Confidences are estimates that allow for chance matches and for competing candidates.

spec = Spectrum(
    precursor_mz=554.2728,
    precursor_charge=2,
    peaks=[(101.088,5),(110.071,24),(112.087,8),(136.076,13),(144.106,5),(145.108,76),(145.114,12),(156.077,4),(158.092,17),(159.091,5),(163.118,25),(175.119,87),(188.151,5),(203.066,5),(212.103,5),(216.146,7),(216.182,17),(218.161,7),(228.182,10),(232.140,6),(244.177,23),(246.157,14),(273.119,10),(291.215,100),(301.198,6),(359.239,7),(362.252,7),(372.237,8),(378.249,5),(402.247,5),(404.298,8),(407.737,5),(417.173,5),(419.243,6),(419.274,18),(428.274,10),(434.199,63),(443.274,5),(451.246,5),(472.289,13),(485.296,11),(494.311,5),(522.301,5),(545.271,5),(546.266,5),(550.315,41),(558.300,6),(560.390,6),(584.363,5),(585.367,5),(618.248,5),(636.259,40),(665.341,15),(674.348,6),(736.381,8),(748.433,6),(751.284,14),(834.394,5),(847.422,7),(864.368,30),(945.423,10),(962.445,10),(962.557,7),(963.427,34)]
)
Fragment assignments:
ion	m/z
y(1)	175.119
intact tag	145.108
y(4)	434.199
y(6)	636.259
y(8)	864.368
b(1)	244.177
y(1)-NH3	158.092
a(1)	216.182
y(7)	751.284
b(3)	472.289
y(2)-NH3	273.119
immonium R-NH3	112.087
b(5)	674.348
y(6)-H2O	618.248
y(4)-NH3	417.173
p-H2O++	545.271
Plausible peptides:
1. (+144.10)-VLDSDGSDR	99%
Modified residues: an iTRAQ 4-plex tag on the N-terminus; Chemical formula: C41[13C]3H74N13[15N]O19; Calculated monoisotopic mass: 1106.5326 Da; Precursor mass error: -1.4 ppm; Protein: BAR/IMD domain-containing adapter protein 2 (Baiap2, Q8BKX1); Protein's organism: Mus musculus; Neutral mass: 1106.531 Da; Stretches of unproven order: S4-D5, G6-D8

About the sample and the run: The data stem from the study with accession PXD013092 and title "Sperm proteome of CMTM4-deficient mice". The sample derives from Mus musculus. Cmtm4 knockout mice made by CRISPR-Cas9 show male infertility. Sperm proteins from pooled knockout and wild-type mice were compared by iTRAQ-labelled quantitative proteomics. The digesting enzyme was trypsin. MS instrument: Q Exactive.